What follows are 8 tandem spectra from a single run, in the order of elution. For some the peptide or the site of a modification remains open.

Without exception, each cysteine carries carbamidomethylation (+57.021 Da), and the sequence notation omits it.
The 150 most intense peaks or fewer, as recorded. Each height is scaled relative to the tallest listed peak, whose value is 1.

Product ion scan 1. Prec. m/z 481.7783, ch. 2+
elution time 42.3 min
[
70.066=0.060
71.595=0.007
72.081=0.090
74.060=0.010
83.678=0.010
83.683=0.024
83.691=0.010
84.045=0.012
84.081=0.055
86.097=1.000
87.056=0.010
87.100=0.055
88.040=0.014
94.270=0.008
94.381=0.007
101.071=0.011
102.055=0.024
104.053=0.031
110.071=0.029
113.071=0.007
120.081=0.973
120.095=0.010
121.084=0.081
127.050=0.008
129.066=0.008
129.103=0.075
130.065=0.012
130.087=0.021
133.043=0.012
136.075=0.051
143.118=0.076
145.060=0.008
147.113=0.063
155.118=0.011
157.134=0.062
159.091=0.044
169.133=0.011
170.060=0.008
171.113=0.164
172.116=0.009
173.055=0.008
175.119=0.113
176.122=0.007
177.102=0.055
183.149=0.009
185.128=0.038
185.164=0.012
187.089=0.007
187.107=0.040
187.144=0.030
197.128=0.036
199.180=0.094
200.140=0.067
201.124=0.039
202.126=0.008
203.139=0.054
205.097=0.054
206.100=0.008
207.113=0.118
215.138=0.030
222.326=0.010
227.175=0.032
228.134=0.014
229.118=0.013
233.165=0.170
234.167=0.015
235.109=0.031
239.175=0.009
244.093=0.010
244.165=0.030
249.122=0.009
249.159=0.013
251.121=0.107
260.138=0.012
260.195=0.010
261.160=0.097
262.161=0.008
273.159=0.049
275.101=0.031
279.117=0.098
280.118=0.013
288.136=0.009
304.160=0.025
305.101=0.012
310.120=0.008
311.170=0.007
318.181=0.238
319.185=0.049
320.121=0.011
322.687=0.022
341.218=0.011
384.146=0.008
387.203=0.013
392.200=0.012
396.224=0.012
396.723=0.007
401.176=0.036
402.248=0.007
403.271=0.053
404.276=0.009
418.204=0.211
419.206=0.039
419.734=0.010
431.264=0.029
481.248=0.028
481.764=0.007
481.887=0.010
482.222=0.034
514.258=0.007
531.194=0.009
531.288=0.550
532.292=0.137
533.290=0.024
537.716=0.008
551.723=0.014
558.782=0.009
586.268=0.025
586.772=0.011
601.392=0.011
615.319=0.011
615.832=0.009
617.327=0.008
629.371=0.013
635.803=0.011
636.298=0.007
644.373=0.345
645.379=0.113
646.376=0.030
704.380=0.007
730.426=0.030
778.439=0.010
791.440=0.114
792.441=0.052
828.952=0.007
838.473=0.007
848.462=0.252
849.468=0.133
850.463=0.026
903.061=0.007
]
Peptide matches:
1. LGFLINER picked at isotope +1	firm, 99%
Modified residues: none
Monoisotopic mass: 960.5393 Da
Share of listed intensity explained: 73%
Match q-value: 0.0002
Species: Psylliodes chrysocephalus
Measured neutral mass: 961.542 Da (M+1 peak)
Fragment ions: 86.097 Imm-L/I, 120.081 Imm-F, 531.288 y4, 644.373 y5, 848.462 y7, 318.181 b3, 418.204 y3, 233.165 FL-CO internal, 171.113 b2, 532.292 y4 13C, 849.468 y7 13C, 791.440 y6, 175.119 y1, 645.379 y5 13C, 261.160 FL internal, 199.180 LI-CO internal, 121.084 Imm-F 13C, 143.118 a2, 200.140 IN-CO internal, 87.100 Imm-L/I 13C, 177.102 GF-CO internal, 205.097 GF internal, 403.271 a4, 792.441 y6 13C, 319.185 b3 13C, 419.206 y3 13C, 401.176 y3-NH3, 227.175 LI internal, 646.376 y5 13C2, 431.264 b4, 304.160 y2, 102.055 Imm-E, 322.687 y5++, 234.167 FL-CO internal 13C, 228.134 IN internal, 396.224 y6++, 84.045 Imm-E-H2O, 341.218 LIN internal, 87.056 Imm-N, 244.093 NE internal, 404.276 a4 13C, 172.116 b2 13C, 206.100 GF internal 13C, 262.161 FL internal 13C, 514.258 y4-NH3, 396.723 y6++ 13C, 176.122 y1 13C

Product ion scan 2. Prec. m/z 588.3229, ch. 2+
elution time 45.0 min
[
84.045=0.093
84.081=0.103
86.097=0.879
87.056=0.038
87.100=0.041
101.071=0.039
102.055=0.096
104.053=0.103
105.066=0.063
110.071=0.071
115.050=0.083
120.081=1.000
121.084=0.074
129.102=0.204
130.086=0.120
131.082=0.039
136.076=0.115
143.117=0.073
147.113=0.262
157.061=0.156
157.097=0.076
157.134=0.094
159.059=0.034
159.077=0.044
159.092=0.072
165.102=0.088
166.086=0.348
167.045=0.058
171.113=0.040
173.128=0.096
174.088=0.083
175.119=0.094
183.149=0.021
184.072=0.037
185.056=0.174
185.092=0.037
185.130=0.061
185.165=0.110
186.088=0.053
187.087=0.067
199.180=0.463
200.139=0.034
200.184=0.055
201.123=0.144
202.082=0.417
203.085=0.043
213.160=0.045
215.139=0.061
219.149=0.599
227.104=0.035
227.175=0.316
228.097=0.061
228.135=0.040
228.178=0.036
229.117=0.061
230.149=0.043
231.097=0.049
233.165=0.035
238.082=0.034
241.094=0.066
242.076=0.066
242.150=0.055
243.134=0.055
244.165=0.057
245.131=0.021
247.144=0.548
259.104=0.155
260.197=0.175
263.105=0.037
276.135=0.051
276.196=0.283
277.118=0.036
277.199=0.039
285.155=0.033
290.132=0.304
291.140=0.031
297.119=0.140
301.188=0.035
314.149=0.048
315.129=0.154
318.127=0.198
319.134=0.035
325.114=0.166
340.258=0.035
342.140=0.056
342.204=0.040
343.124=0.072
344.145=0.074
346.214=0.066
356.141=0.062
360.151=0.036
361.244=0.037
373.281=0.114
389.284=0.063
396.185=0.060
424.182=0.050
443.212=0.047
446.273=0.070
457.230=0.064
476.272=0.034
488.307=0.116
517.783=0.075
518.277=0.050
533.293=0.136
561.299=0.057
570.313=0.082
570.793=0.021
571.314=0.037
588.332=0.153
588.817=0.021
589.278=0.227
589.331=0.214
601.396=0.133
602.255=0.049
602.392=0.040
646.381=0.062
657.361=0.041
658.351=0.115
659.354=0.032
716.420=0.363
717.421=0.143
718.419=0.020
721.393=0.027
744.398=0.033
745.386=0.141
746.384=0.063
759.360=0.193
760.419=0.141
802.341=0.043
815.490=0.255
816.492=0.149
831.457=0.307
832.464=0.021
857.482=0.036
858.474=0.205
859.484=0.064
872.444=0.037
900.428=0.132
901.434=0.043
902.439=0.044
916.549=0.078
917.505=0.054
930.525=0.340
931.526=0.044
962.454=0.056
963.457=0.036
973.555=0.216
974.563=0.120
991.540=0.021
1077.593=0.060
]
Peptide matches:
1. SNGTVDIDLLK picked at isotope +1	firm, 99%
Modified residues: none
Monoisotopic mass: 1173.6241 Da
Share of listed intensity explained: 29%
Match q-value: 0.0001
Species: Psylliodes chrysocephalus
Measured neutral mass: 1174.631 Da (M+1 peak)
Fragment ions: 86.097 Imm-L/I, 202.082 b2, 716.420 y6, 147.113 y1, 815.490 y7, 973.555 y9, 129.102 y1-H2O, 260.197 y2, 185.056 b2-NH3, 259.104 b3, 816.492 y7 13C, 717.421 y6 13C, 601.396 y5, 974.563 y9 13C, 130.086 y1-NH3, 488.307 y4, 373.281 y3, 84.081 Imm-K-NH3, 174.088 a2, 344.145 DID internal, 343.124 b4-NH3, 241.094 b3-H2O, 242.076 b3-NH3, 457.230 DIDL internal, 342.140 b4-H2O, 443.212 VDID internal, 203.085 b2 13C, 87.100 Imm-L/I 13C, 342.204 IDL internal, 87.056 Imm-N, 184.072 b2-H2O, 360.151 b4, 718.419 y6 13C2

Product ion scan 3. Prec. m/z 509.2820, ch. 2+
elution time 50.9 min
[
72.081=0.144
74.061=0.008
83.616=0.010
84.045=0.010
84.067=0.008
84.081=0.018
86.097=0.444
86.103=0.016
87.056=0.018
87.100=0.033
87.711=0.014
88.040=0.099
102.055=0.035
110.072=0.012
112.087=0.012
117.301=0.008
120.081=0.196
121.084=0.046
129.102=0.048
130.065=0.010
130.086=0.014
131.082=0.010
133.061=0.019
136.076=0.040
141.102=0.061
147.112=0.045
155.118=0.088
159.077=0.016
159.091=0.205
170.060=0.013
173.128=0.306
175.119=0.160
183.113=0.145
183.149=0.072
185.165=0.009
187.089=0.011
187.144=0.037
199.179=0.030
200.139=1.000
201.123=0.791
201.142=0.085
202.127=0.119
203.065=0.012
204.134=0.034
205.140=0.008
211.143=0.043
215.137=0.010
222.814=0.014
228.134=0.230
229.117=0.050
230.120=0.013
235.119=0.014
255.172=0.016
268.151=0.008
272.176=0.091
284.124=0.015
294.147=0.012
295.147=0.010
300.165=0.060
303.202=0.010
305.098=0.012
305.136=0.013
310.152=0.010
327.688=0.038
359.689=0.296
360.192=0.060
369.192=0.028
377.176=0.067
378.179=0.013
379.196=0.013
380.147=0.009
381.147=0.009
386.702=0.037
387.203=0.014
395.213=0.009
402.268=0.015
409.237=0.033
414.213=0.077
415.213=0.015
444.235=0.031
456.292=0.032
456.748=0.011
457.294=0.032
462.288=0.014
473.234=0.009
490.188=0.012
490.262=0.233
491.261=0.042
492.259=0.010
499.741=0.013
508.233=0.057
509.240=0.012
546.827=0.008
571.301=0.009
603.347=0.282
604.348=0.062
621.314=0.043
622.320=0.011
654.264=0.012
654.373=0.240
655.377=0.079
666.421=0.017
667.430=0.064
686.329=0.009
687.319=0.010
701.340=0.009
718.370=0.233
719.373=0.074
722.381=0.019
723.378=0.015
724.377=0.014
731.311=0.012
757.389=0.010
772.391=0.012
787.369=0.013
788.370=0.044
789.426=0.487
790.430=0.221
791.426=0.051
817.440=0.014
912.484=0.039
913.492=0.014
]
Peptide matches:
1. NIWILSDR picked at isotope +1	good, 95%
Modified residues: none
Monoisotopic mass: 1015.5451 Da
Share of listed intensity explained: 62%
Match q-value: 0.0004
Species: Psylliodes chrysocephalus
Measured neutral mass: 1016.549 Da (M+1 peak)
Fragment ions: 200.139 a2, 201.123 LS internal, 789.426 y6, 86.097 Imm-L/I, 173.128 LS-CO internal, 603.347 y5, 490.262 y4, 228.134 b2, 790.430 y6 13C, 159.091 Imm-W, 175.119 y1, 183.113 LS-H2O internal, 202.127 LS internal 13C, 88.040 Imm-D, 201.142 a2 13C, 414.213 b3, 377.176 y3, 604.348 y5 13C, 791.426 y6 13C2, 491.261 y4 13C, 386.702 y6-NH3++, 87.100 Imm-L/I 13C, 87.056 a1, 415.213 b3 13C, 387.203 y6-NH3++ 13C, 378.179 y3 13C, 203.065 SD internal, 772.391 y6-NH3, 112.087 Imm-R-NH3, 395.213 y6++, 473.234 y4-NH3

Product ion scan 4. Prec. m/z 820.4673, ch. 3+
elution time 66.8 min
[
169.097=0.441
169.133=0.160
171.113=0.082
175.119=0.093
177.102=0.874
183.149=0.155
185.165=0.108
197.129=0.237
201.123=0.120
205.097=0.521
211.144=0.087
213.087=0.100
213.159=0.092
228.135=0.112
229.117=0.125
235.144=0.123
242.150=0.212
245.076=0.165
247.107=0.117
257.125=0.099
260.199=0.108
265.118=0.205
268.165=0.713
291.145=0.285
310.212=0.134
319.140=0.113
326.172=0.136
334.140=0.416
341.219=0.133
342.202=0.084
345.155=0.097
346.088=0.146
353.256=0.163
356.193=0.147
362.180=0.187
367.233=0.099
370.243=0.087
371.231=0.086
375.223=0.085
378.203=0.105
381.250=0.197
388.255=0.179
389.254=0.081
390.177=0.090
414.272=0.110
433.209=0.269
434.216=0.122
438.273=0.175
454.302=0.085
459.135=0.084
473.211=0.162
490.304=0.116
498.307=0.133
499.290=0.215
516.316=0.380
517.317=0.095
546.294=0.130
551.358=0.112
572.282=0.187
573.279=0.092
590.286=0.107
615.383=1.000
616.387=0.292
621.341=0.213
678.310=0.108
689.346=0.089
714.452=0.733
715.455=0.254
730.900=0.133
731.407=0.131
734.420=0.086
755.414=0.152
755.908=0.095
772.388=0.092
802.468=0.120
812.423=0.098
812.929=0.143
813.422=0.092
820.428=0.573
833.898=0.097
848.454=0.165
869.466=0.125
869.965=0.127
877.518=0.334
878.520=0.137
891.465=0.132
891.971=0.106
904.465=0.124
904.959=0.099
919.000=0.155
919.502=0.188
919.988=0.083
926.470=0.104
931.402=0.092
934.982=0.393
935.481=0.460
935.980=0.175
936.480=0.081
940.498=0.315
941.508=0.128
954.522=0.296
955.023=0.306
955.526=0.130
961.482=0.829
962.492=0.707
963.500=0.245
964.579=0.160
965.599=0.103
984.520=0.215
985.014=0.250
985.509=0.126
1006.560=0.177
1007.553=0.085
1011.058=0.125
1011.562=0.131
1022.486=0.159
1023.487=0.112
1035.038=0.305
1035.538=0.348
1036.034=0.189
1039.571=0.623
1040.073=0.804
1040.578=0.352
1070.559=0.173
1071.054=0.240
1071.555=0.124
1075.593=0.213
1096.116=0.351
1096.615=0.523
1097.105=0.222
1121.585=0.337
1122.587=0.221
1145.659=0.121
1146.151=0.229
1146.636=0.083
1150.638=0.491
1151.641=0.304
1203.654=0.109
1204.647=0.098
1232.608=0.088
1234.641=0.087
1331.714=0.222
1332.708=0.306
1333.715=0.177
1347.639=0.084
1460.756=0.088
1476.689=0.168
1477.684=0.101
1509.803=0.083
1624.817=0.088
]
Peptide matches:
1. APVIGIAVLDGSSKPLPEPLEVEK picked at isotope +1	good, 90%
Modified residues: none
Monoisotopic mass: 2457.3730 Da
Share of listed intensity explained: 28%
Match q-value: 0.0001
Species: Psylliodes chrysocephalus
Measured neutral mass: 2458.380 Da (M+1 peak)
Fragment ions: 1040.073 y20++ 13C, 268.165 b3, 1039.571 y20++, 1096.615 y21++ 13C, 1150.638 y10, 169.097 b2, 1040.578 y20++ 13C2, 1096.116 y21++, 940.498 y8, 955.023 y18++ 13C, 1151.641 y10 13C, 954.522 y18++, 1146.151 y22++ 13C, 242.150 GIA internal, 381.250 b4, 919.502 y17++ 13C, 438.273 b5, 353.256 a4, 919.000 y17++, 755.414 y14++, 812.929 y15++, 310.212 PVI internal, 341.219 GIAV internal, 1011.562 y19++ 13C, 955.526 y18++ 13C2, 941.508 y8 13C, 869.965 y16++ 13C, 869.466 y16++, 1011.058 y19++, 1145.659 y22++, 551.358 b6, 367.233 PVIG internal, 375.223 y3, 342.202 LEV internal, 1509.803 y14

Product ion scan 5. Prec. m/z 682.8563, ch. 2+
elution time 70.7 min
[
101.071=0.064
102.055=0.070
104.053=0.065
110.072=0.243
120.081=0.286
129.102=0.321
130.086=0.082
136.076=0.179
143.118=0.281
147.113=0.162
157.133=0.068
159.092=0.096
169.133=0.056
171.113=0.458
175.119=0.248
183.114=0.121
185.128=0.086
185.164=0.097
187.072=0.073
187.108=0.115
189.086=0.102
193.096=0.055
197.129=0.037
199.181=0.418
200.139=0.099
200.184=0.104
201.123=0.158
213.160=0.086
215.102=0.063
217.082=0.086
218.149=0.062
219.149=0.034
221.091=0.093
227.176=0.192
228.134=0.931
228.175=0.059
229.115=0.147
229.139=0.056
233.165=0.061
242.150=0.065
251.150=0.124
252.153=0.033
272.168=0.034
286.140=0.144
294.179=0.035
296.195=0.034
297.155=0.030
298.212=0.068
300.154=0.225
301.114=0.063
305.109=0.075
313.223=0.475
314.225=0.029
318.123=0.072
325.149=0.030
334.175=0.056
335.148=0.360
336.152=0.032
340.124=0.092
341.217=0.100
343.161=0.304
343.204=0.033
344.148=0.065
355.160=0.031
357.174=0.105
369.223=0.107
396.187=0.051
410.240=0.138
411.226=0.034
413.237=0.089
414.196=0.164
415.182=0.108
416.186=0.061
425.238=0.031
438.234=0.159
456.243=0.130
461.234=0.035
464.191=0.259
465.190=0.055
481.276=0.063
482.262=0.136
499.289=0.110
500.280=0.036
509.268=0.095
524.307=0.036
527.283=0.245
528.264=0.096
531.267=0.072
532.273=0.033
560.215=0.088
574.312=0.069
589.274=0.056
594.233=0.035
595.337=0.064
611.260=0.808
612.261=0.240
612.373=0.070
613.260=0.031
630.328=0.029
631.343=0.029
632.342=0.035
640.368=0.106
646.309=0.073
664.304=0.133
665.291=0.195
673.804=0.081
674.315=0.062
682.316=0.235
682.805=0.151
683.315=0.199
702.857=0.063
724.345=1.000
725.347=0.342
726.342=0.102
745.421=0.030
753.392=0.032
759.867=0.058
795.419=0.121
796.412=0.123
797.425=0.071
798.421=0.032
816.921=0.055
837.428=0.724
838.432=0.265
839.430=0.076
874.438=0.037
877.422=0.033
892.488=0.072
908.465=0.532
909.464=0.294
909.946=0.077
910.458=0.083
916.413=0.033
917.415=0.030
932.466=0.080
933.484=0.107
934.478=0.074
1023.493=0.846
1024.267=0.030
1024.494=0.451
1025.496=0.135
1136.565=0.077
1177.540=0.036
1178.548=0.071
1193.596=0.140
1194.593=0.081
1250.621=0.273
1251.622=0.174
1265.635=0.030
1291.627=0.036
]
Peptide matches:
1. LGGLDALLFECR picked at isotope +1	firm, 99%
Modified residues: only the fixed ones
Monoisotopic mass: 1362.6966 Da
Share of listed intensity explained: 63%
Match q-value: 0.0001
Species: Psylliodes chrysocephalus
Measured neutral mass: 1363.698 Da (M+1 peak)
Fragment ions: 724.345 y5, 228.134 b3, 1023.493 y8, 611.260 y4, 837.428 y6, 908.465 y7, 313.223 a4, 171.113 b2, 1024.494 y8 13C, 199.181 LL-CO internal, 335.148 y2, 725.347 y5 13C, 343.161 GGLD internal, 909.464 y7 13C, 120.081 Imm-F, 143.118 a2, 1250.621 y11, 838.432 y6 13C, 464.191 y3, 175.119 y1, 527.283 b6, 612.261 y4 13C, 300.154 LDA internal, 227.176 LL internal, 1251.622 y11 13C, 438.234 b5-H2O, 286.140 GLD internal, 1193.596 y10, 1025.496 y8 13C2, 456.243 b5, 499.289 a6, 640.368 b7, 357.174 GLDA internal, 200.184 LL-CO internal 13C, 341.217 b4, 200.139 a3, 509.268 b6-H2O, 413.237 LDAL internal, 185.128 AL internal, 1194.593 y10 13C, 1136.565 y9, 839.430 y6 13C2, 187.072 DA internal, 318.123 y2-NH3, 612.373 a7, 102.055 Imm-E, 298.212 ALL internal, 157.133 AL-CO internal, 229.139 b3 13C, 465.190 y3 13C, 594.233 y4-NH3, 336.152 y2 13C, 613.260 y4 13C2, 314.225 a4 13C

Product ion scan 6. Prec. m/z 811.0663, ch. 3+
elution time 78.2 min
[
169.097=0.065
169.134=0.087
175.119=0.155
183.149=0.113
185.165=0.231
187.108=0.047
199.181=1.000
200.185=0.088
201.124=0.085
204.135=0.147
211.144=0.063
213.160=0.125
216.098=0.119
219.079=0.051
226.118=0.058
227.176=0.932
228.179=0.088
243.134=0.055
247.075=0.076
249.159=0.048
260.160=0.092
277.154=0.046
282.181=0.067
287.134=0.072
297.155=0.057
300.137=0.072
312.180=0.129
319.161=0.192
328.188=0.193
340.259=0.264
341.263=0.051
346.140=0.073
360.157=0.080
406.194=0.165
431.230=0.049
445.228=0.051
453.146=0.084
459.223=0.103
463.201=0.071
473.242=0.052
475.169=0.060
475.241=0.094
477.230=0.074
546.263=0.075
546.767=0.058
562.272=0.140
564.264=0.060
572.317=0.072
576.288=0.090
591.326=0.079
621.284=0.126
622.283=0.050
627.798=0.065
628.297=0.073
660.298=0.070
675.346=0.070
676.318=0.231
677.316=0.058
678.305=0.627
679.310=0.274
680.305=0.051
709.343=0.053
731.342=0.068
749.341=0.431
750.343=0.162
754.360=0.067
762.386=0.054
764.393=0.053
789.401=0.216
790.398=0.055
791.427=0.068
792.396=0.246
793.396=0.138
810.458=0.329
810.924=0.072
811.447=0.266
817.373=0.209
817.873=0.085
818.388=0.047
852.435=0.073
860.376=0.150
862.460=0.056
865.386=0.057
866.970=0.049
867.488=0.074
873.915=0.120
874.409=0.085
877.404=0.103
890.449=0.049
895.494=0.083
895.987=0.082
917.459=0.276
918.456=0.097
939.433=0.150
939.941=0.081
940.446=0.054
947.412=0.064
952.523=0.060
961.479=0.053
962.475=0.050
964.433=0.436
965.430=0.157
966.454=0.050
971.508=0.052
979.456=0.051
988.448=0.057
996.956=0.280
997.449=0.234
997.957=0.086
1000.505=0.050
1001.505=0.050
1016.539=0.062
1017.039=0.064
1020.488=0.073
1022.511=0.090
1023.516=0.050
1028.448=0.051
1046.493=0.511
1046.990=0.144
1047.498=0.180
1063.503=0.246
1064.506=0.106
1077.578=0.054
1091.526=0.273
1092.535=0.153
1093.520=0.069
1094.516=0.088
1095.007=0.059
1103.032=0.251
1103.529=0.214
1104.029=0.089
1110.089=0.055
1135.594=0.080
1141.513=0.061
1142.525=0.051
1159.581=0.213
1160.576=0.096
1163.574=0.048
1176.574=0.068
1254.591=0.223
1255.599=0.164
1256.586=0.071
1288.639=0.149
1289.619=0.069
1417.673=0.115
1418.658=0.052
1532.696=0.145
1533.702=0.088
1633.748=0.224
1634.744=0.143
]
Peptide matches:
1. LLYECIPMAYIVSQAGGSASN(+0.98)GK picked at isotope +1	tentative, 50%
Measured neutral mass: 2430.177 Da (M+1 peak)
Fragment ions: 199.181 a2, 227.176 b2, 678.305 y8, 964.433 y11, 749.341 y9, 679.310 y8 13C, 1091.526 b9, 792.396 b6, 1063.503 y12, 185.165 IV-CO internal, 1254.591 b10, 319.161 y3, 406.194 y4, 1255.599 b10 13C, 750.343 y9 13C, 965.430 y11 13C, 1092.535 b9 13C, 860.376 y10-NH3, 204.135 y2, 793.396 b6 13C, 621.284 y7, 213.160 IV internal, 216.098 SQ internal, 183.149 IP-CO internal, 1064.506 y12 13C, 877.404 y10, 459.223 y5-H2O, 576.288 PMAYI internal, 228.179 b2 13C, 200.185 a2 13C, 453.146 YEC internal, 477.230 y5, 1020.488 b8, 287.134 SQA internal, 300.137 PMA internal, 463.201 PMAY internal, 660.298 y8-H2O, 947.412 y11-NH3, 211.144 IP internal, 564.264 y6, 622.283 y7 13C, 249.159 LY-CO internal, 187.108 y2-NH3, 277.154 LY internal

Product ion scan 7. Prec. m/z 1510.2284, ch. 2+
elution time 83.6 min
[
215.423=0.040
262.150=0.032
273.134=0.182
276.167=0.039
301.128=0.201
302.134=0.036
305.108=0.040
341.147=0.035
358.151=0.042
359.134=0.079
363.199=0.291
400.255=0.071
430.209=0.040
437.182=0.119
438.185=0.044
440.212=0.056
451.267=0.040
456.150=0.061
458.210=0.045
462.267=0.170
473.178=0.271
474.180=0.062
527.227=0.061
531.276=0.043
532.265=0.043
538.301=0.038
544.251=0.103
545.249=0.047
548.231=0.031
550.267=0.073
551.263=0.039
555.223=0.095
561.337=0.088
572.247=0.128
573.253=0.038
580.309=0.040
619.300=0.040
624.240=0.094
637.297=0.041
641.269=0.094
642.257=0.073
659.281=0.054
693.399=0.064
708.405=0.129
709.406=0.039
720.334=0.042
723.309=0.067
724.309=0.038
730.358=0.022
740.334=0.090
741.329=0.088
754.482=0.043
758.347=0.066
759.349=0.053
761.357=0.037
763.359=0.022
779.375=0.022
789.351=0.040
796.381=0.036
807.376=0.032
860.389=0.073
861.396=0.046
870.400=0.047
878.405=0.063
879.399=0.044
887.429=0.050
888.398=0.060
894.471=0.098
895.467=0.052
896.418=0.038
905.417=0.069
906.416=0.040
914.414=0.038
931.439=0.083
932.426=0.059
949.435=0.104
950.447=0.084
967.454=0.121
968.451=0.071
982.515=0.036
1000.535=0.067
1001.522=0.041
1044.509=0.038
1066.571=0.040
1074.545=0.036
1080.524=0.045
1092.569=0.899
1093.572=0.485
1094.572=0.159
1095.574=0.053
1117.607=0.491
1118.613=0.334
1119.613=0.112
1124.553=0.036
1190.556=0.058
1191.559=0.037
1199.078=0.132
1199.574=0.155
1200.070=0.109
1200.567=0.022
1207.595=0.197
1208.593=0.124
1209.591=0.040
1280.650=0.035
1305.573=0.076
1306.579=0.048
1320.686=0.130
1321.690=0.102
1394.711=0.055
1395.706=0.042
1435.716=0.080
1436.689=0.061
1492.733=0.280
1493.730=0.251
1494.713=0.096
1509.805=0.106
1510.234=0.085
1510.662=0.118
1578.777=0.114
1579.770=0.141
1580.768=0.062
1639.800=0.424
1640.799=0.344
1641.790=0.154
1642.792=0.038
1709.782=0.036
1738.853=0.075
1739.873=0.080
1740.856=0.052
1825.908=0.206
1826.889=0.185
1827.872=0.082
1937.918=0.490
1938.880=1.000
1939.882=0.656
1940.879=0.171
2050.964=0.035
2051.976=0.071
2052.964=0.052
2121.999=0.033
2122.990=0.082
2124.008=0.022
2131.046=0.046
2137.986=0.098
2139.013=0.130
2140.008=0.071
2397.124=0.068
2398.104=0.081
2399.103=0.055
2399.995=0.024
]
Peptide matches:
1. SYWLSTSAAIPMMPVEESQIEEYISR picked at isotope +2	good, 85%
Modified residues: none
Monoisotopic mass: 3016.4198 Da
Share of listed intensity explained: 13%
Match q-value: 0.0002
Species: Psylliodes chrysocephalus
Measured neutral mass: 3018.442 Da (M+2 peak)
Fragment ions: 1937.918 y16, 1579.770 y13 13C, 967.454 b9, 437.182 b3, 1578.777 y13, 949.435 b9-H2O, 2122.990 y18 13C, 550.267 b4, 2051.976 y17 13C, 968.451 b9 13C, 878.405 b8-H2O, 1580.768 y13 13C2, 2052.964 y17 13C2, 1080.524 b10, 438.185 b3 13C, 532.265 b4-H2O, 720.334 b6-H2O, 637.297 b5, 538.301 y4, 896.418 b8, 796.381 y6, 1124.553 y9, 1709.782 y14, 2050.964 y17, 2121.999 y18, 807.376 b7-H2O, 262.150 y2, 2124.008 y18 13C2

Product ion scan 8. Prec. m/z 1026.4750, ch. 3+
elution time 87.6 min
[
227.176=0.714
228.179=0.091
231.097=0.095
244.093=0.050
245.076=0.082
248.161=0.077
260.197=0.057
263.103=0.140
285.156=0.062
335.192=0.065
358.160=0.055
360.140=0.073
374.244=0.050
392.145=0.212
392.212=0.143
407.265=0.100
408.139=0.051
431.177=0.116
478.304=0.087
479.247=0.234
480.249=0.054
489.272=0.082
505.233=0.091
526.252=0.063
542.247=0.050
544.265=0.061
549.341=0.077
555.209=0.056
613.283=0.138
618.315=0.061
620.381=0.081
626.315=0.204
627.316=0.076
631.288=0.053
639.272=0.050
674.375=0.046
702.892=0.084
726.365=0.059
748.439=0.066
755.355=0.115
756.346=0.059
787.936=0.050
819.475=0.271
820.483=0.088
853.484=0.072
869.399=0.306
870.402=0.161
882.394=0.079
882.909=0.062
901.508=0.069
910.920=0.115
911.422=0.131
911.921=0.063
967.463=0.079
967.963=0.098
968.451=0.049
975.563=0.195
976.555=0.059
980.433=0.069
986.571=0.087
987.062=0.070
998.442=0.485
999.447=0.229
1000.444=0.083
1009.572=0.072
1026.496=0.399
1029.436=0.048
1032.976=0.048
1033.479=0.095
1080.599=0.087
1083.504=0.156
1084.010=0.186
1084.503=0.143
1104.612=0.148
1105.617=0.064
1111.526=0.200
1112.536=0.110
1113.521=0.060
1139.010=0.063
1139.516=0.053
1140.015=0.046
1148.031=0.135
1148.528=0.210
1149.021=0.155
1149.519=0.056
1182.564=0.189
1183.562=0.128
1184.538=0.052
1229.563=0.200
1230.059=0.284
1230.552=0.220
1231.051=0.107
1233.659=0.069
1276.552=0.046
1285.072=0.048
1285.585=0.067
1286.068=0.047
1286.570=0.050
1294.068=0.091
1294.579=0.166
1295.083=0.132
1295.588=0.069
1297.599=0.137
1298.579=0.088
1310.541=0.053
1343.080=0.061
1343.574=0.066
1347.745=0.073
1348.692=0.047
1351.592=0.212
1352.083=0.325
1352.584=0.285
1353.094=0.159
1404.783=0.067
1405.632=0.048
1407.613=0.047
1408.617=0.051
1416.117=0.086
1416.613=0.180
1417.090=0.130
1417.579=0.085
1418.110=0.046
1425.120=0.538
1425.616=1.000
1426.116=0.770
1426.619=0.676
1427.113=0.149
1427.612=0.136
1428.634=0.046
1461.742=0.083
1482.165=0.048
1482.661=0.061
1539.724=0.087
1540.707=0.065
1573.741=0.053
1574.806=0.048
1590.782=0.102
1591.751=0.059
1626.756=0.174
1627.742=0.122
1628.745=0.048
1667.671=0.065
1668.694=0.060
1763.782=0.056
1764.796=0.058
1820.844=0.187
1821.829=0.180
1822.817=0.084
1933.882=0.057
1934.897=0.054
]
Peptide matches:
1. LIFDEYETMIGHSIEDAIENEFSGSTK picked at isotope +2	firm, 99%
Modified residues: none
Monoisotopic mass: 3074.4067 Da
Share of listed intensity explained: 69%
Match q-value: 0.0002
Species: Psylliodes chrysocephalus
Measured neutral mass: 3076.403 Da (M+2 peak)
Fragment ions: 1425.616 y25++ 13C, 1426.116 y25++ 13C2, 227.176 b2, 1426.619 y25++ 13C3, 1425.120 y25++, 998.442 y9, 1352.083 y24++ 13C, 869.399 y8, 1352.584 y24++ 13C2, 1230.059 y22++ 13C, 479.247 y5, 999.447 y9 13C, 1230.552 y22++ 13C2, 1351.592 y24++, 392.145 FDE internal, 1148.528 y21++ 13C, 626.315 y6, 1229.563 y22++, 1111.526 y10, 1182.564 y11, 1820.844 y17, 1084.010 y20++ 13C, 1416.613 y25-NH3++, 1626.756 y15, 1294.579 y23++ 13C, 870.402 y8 13C, 1353.094 y24++ 13C3, 1083.504 y20++, 1149.021 y21++ 13C2, 1084.503 y20++ 13C2, 392.212 y4, 263.103 FD internal, 1297.599 y12, 1148.031 y21++, 1295.083 y23++ 13C2, 911.422 y17++ 13C, 1183.562 y11 13C, 755.355 y7, 910.920 y17++, 1112.536 y10 13C, 1231.051 y22++ 13C3, 967.963 y18++ 13C, 1033.479 y19++ 13C, 231.097 ET internal, 505.233 IFDE internal, 228.179 b2 13C, 1294.068 y23++, 1539.724 y14, 1416.117 y25-H2O++, 1000.444 y9 13C2, 489.272 b4, 245.076 DE internal, 882.394 y16++, 967.463 y18++, 248.161 y2, 627.316 y6 13C, 980.433 y9-H2O, 1295.588 y23++ 13C3, 335.192 y3, 1139.010 y21-H2O++, 911.921 y17++ 13C2, 618.315 b5, 1764.796 y16 13C, 555.209 FDEY internal, 1149.519 y21++ 13C3, 1763.782 y16, 358.160 IED internal, 480.249 y5 13C, 1139.516 y21-H2O++ 13C, 408.139 DEY internal, 1408.617 y13-H2O, 374.244 b3, 244.093 EN internal, 1032.976 y19++, 1285.072 y23-H2O++, 1405.632 b25-H2O++, 1140.015 y21-H2O++ 13C2

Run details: The origin of the sample is Psylliodes chrysocephalus. enzyme=trypsin. Acquired on Q Exactive with HCD.